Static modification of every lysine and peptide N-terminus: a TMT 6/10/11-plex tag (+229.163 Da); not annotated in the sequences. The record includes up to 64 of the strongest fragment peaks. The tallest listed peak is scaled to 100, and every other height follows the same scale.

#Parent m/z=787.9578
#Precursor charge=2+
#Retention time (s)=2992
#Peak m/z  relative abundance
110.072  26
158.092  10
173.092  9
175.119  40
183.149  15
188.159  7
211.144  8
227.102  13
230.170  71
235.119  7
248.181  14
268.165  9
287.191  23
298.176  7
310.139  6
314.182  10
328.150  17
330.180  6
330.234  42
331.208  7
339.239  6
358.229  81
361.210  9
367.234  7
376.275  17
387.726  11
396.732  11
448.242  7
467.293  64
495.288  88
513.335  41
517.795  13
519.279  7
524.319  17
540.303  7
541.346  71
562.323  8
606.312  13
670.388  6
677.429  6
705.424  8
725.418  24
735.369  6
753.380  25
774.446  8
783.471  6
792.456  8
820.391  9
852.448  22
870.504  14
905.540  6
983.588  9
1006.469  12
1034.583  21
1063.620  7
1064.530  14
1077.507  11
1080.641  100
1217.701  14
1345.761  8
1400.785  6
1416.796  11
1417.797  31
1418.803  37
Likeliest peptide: GAHPLSIEPIGVR (0.99)
Mods: only the fixed ones
Bond coverage: 10 of 12
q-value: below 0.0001
Source protein: Ceruloplasmin (CP, F6PQ46)
Location: 468-480
Measured neutral mass: 1573.901 Da
Ion assignments:
110.072	imm. H
158.092	y1-17
175.119	y1
183.149	internal PL-28
211.144	internal PL
227.102	internal EP
230.170	tag ion
235.119	internal HP
268.165	internal PIG
287.191	b1
298.176	internal PLS
314.182	y3-17
330.234	a2
331.208	y3
358.229	b2
367.234	internal PIGV
387.726	b6-18^2
396.732	b6^2
467.293	a3
495.288	b3
517.795	b8^2
524.319	y5-17
540.303	internal PLSIE
541.346	y5
670.388	y6
677.429	a5
705.424	b5
774.446	b6-18
783.471	y7
792.456	b6
870.504	y8
905.540	b7
983.588	y9
1034.583	b8
1063.620	y10-17
1080.641	y10
1217.701	y11

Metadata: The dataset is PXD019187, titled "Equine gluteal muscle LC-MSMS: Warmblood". The analysed material came from Equus caballus. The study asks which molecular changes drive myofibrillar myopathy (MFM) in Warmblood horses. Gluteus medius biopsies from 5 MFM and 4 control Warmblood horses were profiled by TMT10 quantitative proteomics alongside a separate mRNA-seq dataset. Recorded for this sample: strain: Warmblood; material: gluteus medius muscle; mixed groups: myofibrillar myopathy and control horses in one TMT10 set; extract: RIPA buffer protein extract, tryptic peptides. The enzyme used for digestion was trypsin. The spectra were recorded on Q Exactive HF.